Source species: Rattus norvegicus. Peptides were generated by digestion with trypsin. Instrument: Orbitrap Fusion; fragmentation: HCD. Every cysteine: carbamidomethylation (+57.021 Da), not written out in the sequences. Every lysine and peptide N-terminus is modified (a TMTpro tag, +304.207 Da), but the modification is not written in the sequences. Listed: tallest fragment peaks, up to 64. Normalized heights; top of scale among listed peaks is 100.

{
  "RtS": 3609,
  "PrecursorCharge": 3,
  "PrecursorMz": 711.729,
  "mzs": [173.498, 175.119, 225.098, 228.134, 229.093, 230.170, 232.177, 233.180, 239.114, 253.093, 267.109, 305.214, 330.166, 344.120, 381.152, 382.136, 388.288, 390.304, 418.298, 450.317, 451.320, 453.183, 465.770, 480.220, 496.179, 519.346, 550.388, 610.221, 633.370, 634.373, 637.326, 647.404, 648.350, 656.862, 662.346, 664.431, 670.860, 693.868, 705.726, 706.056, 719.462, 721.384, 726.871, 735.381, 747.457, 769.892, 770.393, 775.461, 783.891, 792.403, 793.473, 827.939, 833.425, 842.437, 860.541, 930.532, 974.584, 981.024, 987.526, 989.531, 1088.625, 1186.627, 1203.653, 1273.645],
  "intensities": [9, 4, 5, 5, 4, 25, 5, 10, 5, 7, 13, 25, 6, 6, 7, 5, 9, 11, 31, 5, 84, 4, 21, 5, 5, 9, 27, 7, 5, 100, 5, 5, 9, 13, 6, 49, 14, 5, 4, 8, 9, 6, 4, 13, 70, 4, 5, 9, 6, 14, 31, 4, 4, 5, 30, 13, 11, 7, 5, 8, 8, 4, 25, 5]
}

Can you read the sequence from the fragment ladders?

Neutral precursor mass: 2132.165 Da, from m/z 711.729 at charge 3+.

The y ladder begins at 19.018 (water plus a proton) and is read from the C-terminus:
y1 451.320: +432.302 = K(+304.21)
y2 550.388: +99.068 = V
y3 664.431: +114.043 = N
y4 793.473: +129.042 = E
y5 930.532: +137.059 = H
y(n) 1273.645: +343.113 = an unread stretch
Final y -> MH+: 859.53 = an unread stretch

b series from the N-terminal end, starting value H+ (1.007):
b1 418.298: +417.291 = L/I with the terminal +304.21
b2 519.346: +101.048 = T
b3 634.373: +115.027 = D
b4 747.457: +113.084 = L/I
b5 860.541: +113.084 = L/I
b6 974.584: +114.043 = N
b7 1088.625: +114.041 = N
b8 1203.653: +115.028 = D

Peptide matched to the spectrum: LTDIINNDHENVK, computed mass 2132.172 Da. The mass differences alone cannot distinguish L from I.

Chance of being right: 99%
Peak annotations:
225.098 → int(DH-CO)
228.134 → int(IN)
229.093 → int(NN)
239.114 → int(HE-CO)
253.093 → int(DH)
267.109 → int(HE)
305.214 → tag ion
330.166 → int(TDI)
344.120 → int(NND)
381.152 → int(HEN)
382.136 → int(DHE)
390.304 → a1
418.298 → b1
451.320 → y1
465.770 → y5++
480.220 → int(HENV)
496.179 → int(NDHE)
519.346 → b2
550.388 → y2
634.373 → b3
637.326 → y8++
647.404 → y3-NH3
662.346 → b9-NH3++
664.431 → y3
670.860 → b9++
693.868 → y9++
705.726 → precursor-H2O+++
706.056 → precursor-NH3+++
719.462 → a4
726.871 → b10-NH3++
735.381 → b10++
747.457 → b4
775.461 → y4-H2O
783.891 → b11-NH3++
792.403 → b11++
793.473 → y4
833.425 → b12-NH3++
860.541 → b5
930.532 → y5
974.584 → b6
1088.625 → b7
1186.627 → b8-NH3
1203.653 → b8
1273.645 → y8